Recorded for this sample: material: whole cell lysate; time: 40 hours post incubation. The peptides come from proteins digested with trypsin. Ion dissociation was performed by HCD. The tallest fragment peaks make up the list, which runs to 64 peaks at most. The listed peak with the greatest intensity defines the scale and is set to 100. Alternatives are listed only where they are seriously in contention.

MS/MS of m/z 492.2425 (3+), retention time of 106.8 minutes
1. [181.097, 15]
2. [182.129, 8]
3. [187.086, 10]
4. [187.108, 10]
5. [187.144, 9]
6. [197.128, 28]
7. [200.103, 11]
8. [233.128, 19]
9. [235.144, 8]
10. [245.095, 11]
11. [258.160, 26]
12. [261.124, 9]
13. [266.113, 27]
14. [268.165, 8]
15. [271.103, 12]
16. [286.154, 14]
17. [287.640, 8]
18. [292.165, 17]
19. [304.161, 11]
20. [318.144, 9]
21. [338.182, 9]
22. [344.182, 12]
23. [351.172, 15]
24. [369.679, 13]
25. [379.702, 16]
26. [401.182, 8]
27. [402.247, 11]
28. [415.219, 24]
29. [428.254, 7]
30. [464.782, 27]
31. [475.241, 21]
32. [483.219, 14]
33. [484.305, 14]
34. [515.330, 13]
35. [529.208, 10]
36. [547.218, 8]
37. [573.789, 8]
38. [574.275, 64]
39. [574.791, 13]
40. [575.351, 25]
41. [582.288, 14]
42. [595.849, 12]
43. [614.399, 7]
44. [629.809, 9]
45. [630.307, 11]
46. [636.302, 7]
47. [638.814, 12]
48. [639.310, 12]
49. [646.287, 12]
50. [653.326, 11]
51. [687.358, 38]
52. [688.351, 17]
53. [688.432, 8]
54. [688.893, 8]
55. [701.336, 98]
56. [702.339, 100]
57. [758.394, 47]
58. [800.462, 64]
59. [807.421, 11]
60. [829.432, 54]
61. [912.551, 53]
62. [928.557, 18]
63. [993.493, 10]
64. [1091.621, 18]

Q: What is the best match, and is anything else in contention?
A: {"M(+15.99)PSASGVAAIFRHD": "confident, 99%"}

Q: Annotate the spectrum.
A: 271.103 y2, 574.275 y4, 287.640 y4²⁺, 687.358 y5, 344.182 y5²⁺, 758.394 y6, 379.702 y6²⁺, 829.432 y7, 415.219 y7²⁺, 245.095 b2, 547.218 b6, 646.287 b7, 181.097 b2-CH4SO, 483.219 b6-CH4SO, 529.208 b6-H2O, 582.288 b7-CH4SO, 653.326 b8-CH4SO
Further peaks fit a co-eluting peptide: VWVYKGEVLVQR, 3+, precursor 492.62. Ions: 286.154 b2, 402.247 y3, 515.330 y4, 614.399 y5, 800.462 y7, 928.557 y8, 1091.621 y9